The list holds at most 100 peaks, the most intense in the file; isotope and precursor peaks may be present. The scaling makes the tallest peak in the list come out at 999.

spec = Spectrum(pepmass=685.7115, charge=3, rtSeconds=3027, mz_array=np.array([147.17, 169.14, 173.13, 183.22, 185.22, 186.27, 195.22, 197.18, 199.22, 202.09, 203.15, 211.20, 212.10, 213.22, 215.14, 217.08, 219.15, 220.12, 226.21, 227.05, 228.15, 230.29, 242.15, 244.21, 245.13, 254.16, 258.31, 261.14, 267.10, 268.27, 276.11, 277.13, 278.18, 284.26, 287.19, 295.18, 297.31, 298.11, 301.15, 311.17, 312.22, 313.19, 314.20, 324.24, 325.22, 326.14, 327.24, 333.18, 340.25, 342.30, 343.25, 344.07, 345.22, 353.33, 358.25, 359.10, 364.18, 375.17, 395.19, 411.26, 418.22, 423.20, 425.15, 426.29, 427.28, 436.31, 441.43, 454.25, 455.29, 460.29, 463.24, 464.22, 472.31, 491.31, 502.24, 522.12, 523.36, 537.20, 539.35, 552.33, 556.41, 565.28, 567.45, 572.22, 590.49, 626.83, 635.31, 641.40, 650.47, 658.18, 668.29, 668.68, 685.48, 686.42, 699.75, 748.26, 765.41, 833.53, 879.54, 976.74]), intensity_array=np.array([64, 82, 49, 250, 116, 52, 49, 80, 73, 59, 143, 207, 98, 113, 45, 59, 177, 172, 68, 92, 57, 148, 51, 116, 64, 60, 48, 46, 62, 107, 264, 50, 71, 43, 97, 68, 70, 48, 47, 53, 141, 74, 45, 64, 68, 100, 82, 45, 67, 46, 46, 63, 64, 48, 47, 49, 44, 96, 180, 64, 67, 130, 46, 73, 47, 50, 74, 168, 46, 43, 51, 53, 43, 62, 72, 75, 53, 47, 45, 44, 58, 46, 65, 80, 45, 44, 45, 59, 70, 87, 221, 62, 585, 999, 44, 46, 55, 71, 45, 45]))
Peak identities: y2-NH3 or b4-H2O++ 203.15; b2 219.15; y2 220.12; b3 276.11; y3 333.18; b4 423.20; b5-H2O 502.24; y6-NH3 641.40; b7 748.26
Peptide matches:
1. AM(ox)GFPLDKPVDPLLLVLSN (0.85)
Chemical formula: C95H155N21O27S
Mass error: +0.2 ppm
Bonds covered: 6 of 18
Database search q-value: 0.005
Protein: Hexamerin 70b (Hex70b, Q6J4Q1)
Measured neutral mass: 2054.113 Da
Order taken from the database: A1-M2, P5-D7, K8-V16, S18-N19

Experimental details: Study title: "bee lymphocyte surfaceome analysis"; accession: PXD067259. Organism of origin: Apis mellifera. Hemolymph hemocytes pelleted, washed with EDTA-DPBS or EDTA-ABC, cell-surface shaving with trypsin 1 h at 37°C, supernatant further digested 16 h, Omix tip cleanup; nano LC (uPAC column) on Orbitrap Exploris 240, 60 min DDA shotgun. Recorded for this sample: material: hemocytes; extract: cell-surface tryptic shaving peptides. Digest: trypsin. Data were collected with HCD fragmentation on Orbitrap Exploris 240. Low-resolution MS/MS; allow 0.5 m/z on fragment masses.